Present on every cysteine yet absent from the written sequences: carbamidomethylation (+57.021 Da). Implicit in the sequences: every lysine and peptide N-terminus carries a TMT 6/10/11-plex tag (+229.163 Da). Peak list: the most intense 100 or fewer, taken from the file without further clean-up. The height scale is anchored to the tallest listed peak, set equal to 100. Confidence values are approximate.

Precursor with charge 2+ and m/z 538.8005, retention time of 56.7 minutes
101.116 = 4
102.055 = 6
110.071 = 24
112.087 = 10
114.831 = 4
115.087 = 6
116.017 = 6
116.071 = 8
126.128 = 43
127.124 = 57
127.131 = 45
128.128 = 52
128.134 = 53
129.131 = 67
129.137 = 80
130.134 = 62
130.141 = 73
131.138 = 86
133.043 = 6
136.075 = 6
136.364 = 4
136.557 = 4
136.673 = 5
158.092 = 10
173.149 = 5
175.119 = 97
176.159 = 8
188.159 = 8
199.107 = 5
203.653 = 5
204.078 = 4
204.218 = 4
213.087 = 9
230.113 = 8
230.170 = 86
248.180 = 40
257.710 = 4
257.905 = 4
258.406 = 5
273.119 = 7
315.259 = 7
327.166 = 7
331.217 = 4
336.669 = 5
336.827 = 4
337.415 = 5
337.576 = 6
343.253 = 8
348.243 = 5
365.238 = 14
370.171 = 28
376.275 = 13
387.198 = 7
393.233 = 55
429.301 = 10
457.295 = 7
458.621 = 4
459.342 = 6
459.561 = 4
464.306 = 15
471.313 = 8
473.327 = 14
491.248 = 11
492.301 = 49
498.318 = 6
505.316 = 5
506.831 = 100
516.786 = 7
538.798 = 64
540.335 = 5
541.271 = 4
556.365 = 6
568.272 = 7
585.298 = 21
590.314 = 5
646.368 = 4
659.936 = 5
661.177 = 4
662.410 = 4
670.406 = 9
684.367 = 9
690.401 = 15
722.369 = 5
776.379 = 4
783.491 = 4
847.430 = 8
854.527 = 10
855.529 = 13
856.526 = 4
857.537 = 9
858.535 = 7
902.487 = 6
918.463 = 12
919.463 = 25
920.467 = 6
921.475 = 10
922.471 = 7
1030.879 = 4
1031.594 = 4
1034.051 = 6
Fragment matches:
y1: 175.119
y3: 387.198
y5: 585.298
y6: 684.367
b1: 393.233
b2: 492.301
b4: 690.401
b6: 902.487
y1-NH3: 158.092
y2-NH3: 273.119
y3-NH3: 370.171
y5-NH3: 568.272
a1: 365.238
a2: 464.306
a4: 662.410
parent²⁺: 538.798
imm R-NH3: 112.087
imm Y: 136.075
cleaved tag: 230.170
tag reporter: 126.128
tag reporter: 127.124
tag reporter: 127.131
tag reporter: 128.128
tag reporter: 128.134
tag reporter: 129.131
tag reporter: 129.137
tag reporter: 130.134
tag reporter: 130.141
tag reporter: 131.138
Call: YVPTPDR 75%; alternatively anything else 25%
Observed mass: 1075.586 Da

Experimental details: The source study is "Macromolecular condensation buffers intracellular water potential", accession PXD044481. The sample was sourced from Mus musculus. Conditions of this sample: material: primary lung fibroblasts; tmt channels: control, hypoosmotic, hyperosmotic, low temperature, high temperature (duplicates) mixed in one run. Protease: trypsin. Instrument: Q Exactive; fragmentation: HCD.